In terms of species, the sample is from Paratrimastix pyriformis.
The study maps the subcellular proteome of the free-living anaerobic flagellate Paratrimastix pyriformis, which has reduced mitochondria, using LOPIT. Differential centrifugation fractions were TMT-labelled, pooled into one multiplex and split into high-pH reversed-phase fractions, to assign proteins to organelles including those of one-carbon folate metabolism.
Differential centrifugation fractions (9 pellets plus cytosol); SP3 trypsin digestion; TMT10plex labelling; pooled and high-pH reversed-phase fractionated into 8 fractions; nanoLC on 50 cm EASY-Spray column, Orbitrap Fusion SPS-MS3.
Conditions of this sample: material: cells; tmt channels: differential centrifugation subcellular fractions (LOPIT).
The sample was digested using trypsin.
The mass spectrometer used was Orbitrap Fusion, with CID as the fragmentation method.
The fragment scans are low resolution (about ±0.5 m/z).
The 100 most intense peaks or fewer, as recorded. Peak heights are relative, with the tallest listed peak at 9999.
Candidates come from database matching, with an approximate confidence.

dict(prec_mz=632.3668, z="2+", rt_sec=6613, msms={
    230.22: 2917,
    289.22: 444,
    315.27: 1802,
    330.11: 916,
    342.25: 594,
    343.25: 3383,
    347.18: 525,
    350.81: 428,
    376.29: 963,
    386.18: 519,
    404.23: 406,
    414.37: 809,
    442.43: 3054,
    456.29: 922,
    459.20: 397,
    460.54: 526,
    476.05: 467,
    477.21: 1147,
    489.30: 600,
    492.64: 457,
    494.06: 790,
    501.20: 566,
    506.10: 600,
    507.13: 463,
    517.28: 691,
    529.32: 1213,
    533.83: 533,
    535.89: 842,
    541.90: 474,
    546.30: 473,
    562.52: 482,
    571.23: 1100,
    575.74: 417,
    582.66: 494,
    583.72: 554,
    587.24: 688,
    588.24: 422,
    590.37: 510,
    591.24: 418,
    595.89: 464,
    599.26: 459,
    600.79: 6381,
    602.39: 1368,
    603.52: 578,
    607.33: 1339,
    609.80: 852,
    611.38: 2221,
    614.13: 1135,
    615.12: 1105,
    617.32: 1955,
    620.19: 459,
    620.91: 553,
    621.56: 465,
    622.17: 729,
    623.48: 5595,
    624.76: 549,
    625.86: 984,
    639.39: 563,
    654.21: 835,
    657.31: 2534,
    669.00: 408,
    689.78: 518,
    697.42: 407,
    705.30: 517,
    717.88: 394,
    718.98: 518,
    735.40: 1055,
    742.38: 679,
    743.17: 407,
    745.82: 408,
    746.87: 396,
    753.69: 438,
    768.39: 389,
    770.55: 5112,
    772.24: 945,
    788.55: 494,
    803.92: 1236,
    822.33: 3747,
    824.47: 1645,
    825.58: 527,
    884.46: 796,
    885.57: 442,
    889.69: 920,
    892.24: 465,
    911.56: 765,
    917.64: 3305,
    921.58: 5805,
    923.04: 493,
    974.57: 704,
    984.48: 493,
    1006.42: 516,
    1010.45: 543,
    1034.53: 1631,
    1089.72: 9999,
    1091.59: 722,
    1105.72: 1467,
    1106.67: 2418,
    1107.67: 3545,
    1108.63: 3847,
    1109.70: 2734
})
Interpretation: (tmt)-LVSQLFGDR [99%]
Formula: C54[13C]4H95N14[15N]O16
Bond coverage: 8 of 8
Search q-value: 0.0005
Peak identities: 347.18 y3; 607.33 y5; 735.40 y6; 822.33 y7; 921.58 y8; 343.25 b1; 442.43 b2; 529.32 b3; 657.31 b4; 770.55 b5; 917.64 b6; 974.57 b7; 1089.72 b8; 330.11 y3-NH3; 477.21 y4-NH3; 590.37 y5-NH3; 639.39 b4-H2O; 315.27 a1; 414.37 a2; 623.48 precursor-H2O(2+)